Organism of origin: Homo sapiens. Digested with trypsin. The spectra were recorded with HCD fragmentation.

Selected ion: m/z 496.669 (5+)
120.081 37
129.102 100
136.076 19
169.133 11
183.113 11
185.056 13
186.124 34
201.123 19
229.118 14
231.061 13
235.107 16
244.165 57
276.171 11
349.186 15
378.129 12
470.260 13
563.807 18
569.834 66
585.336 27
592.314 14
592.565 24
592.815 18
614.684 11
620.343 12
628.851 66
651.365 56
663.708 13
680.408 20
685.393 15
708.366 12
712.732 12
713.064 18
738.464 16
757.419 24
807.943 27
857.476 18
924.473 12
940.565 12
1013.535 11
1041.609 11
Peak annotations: y2 at 244.165, y4 at 470.260, y10^2 at 585.336, y11^2 at 628.851, y12^2 at 685.393, y14^2 at 757.419, y15^2 at 807.943, y16^2 at 857.476, y17^3 at 614.684, y18^3 at 663.708, y19^3 at 712.732, b2 at 229.118, y1-H2O at 129.102, y11-NH3^2 at 620.343, a2 at 201.123, int(DDF) at 378.129, Imm-F at 120.081, y19^3 isotope at 713.064
Top hit: LDDFFKVTGSLSSAKRKEPEPK
Assignment confidence: 99%
Close rivals: nothing close
Monoisotopic mass: 2478.3118 Da
Protein: Flap endonuclease 1 (FEN1, P39748)
Position in protein: 340-361
Organism: Homo sapiens
Measured neutral mass: 2478.309 Da
Residues whose order the peaks leave open: L1-D2, G9-S10, S13-E18, P19-E20, P21-K22